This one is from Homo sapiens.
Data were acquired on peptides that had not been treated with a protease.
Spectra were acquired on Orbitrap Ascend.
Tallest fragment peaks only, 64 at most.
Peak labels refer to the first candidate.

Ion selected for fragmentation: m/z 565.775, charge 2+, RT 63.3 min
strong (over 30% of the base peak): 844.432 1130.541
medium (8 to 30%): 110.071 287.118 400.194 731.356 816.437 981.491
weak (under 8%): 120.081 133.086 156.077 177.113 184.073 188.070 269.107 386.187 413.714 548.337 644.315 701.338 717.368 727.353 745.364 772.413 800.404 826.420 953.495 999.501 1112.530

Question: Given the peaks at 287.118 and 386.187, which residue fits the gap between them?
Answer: Observed 99.069, residue mass 99.068, matched to valine (V).

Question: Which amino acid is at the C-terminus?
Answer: The residue is methionine (M).

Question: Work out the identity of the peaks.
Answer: 1130.541 is p+ | 844.432 is b7+ | 287.118 is y2+ | 400.194 is b3+ | 981.491 is b8+ | 816.437 is a7+ | 110.071 is immonium H | 731.356 is y6+ | 745.364 is b6+ | 727.353 is b6-H2O+ | 826.420 is b7-H2O+ | 953.495 is a8+ | 269.107 is y2-H2O+ | 644.315 is b5+ | 413.714 is b7-H2O++ | 386.187 is y3+ | 717.368 is a6+ | 120.081 is immonium F

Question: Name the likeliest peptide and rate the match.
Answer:
1. RQDPFTVHM, high

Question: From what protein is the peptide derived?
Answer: V-type proton ATPase subunit H (ATP6V1H, Q9UI12), residues 132 to 140.

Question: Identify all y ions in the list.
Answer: y2, y3 and y6.

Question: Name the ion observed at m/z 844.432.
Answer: The annotation at m/z 844.432 is b7+, which stands for the first 7 residues (RQDPFTV), charge 1+.

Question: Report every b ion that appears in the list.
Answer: b3, b5, b6, b7 and b8.